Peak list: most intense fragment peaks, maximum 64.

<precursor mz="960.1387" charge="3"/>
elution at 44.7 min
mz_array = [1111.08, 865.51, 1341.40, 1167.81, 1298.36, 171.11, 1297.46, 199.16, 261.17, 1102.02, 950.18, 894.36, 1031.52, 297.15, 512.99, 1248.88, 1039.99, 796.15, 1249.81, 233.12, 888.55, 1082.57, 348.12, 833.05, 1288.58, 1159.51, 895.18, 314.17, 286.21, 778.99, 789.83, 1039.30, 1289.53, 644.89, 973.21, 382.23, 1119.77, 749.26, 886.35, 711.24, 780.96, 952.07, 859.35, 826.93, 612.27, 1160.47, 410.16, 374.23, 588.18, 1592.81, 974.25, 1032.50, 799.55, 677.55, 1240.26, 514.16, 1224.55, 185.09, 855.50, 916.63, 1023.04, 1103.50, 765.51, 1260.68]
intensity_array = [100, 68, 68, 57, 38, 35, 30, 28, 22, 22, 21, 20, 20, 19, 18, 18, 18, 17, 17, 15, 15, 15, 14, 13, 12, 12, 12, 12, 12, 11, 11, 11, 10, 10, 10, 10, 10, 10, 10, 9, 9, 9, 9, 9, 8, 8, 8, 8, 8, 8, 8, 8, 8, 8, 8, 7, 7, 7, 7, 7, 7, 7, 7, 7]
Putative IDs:
1. VVSPYLGTYGLHSSEGPFTHSC(cam)ILEK, 90%
PTMs: carbamidomethylation on C22
Formula: C130H196N32O40S
Error: -2.2 ppm
Matched intensity: 25%
Cleavages seen: 8 of 25
From protein: Proline-rich protein 5 (PRR5, P85299)
Position in protein: 207-232
Organism: Homo sapiens
Neutral mass: 2877.394 Da
Order taken from the database: Y5-T8, G10-E15, G16-T19, S21-K26
Labelled peaks:
a2	171.11
y23^2	1297.46
b2	199.16
y17^2	950.18
y24^3	894.36
y18^2	1031.52
y22^2	1248.88
b15^2	796.15
y22^3	833.05
y11	1288.58
b3	286.21
y11 M+1	1289.53
y6	749.26
y7	886.35
b8-H2O	799.55

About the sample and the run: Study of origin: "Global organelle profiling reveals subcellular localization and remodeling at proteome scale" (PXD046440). Species in the dataset: Homo sapiens and Human coronavirus OC43. Conditions of this sample: strain: HEK293; material: cells. The proteins had been digested by trypsin. Fragment spectra were generated by HCD and measured on Orbitrap Fusion Lumos. Fragment m/z values are accurate only to about 0.5.